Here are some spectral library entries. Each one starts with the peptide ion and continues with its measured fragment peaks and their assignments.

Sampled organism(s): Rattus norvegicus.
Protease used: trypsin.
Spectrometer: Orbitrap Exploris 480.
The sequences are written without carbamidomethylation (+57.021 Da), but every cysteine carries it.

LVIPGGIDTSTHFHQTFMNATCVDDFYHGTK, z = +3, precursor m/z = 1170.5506
(129.102 | 74) y1-H2O
(136.076 | 34) immonium Y
(138.055 | 31)
(147.113 | 41) y1
(175.119 | 61)
(185.165 | 354) a2
(204.087 | 57)
(210.025 | 45)
(212.103 | 72) internal-PGG
(213.160 | 701) b2
(226.119 | 48)
(226.324 | 999)
(226.339 | 108)
(297.192 | 65)
(305.182 | 52) y3
(325.187 | 49) internal-IPGG
(326.244 | 40) b3
(440.214 | 90) internal-PGGID
(442.239 | 128) y4
(605.305 | 42) y5
(741.841 | 32)
(752.372 | 125) y6
(866.395 | 59)
(867.400 | 108) y7
(916.448 | 72)
(982.429 | 50) y8
(993.445 | 33)
(1013.463 | 82)
(1051.118 | 31)
(1052.457 | 35)
(1056.132 | 41)
(1056.460 | 168)
(1062.134 | 35) y28+++
(1062.469 | 146)
(1062.928 | 34)
(1081.498 | 49) y9
(1150.531 | 52)
(1228.530 | 43) y20++
(1241.526 | 55) y10
(1271.060 | 41)
(1278.586 | 36)
(1278.590 | 55)
(1329.642 | 32)
(1342.578 | 87) y11
(1379.633 | 87) b25++
(1413.609 | 83) y12
(1430.607 | 56) y24++
(1489.682 | 39)
(1526.708 | 57)
(1527.658 | 82) y13
(1544.669 | 88)
(1575.691 | 53)
(1658.702 | 64) y14
(1771.786 | 73)
(1842.820 | 54)
(1907.825 | 43)
(2319.006 | 32) y19
(2340.049 | 287)
(2745.189 | 39) y23
(2863.214 | 48)
(3089.354 | 55)
(3166.371 | 90) y28-H2O
(3184.393 | 192) y28
(3298.497 | 31)
How sure: firm